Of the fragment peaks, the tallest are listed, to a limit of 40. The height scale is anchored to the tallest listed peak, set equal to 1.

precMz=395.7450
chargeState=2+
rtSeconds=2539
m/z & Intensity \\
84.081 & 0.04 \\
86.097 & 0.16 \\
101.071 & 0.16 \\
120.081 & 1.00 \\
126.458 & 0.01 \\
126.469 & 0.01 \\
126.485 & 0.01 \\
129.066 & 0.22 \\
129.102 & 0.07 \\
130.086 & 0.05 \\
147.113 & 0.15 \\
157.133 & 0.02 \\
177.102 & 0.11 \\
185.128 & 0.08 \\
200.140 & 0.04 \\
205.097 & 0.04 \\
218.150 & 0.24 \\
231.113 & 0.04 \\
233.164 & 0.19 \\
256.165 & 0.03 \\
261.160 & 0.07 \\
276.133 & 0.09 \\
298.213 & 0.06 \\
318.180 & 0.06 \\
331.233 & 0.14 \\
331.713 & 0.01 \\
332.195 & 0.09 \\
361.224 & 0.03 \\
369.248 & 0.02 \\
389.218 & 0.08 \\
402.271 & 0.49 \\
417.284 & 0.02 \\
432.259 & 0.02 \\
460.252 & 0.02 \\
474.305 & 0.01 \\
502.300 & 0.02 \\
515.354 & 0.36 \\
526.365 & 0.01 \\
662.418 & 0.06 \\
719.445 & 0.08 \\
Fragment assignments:
ion	m/z
y1	147.11
y2	218.15
y3	331.23
y4	402.27
y5	515.35
y6	662.42
y6(2+)	331.71
y7	719.45
b2	129.07
b3	276.13
b4	389.22
b5	460.25
y1-H2O	129.10
y1-NH3	130.09
y2-H2O	200.14
a2	101.07
a4	361.22
a5	432.26
internal LA-CO	157.13
internal GF-CO	177.10
internal LA	185.13
internal GF	205.10
internal FL-CO	233.16
internal ALA	256.17
internal FL	261.16
internal LAL	298.21
internal GFL	318.18
internal FLA	332.20
internal LALA	369.25
imm K-NH3	84.08
imm L/I	86.10
imm F	120.08
Ranked matches:
* AGFLALAK (very high, 99%)
PTMs: none; Monoisotopic mass: 789.4749 Da; Bonds covered: 7 of 7; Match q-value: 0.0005; Neutral mass: 789.475 Da; Cleavage: one end was not made by the enzyme; Residues whose order the peaks leave open: none

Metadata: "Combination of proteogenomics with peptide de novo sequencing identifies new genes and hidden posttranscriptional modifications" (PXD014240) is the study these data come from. Sampled organism(s): Sordaria macrospora. Experimental condition: strain: R19027 (wild type); genotype: wild type; genome: PRJNA391581; material: mycelium; time: 7 days; medium: BMM liquid medium; method: trypsin digestion, pH 8. Proteins were subjected to digestion with trypsin.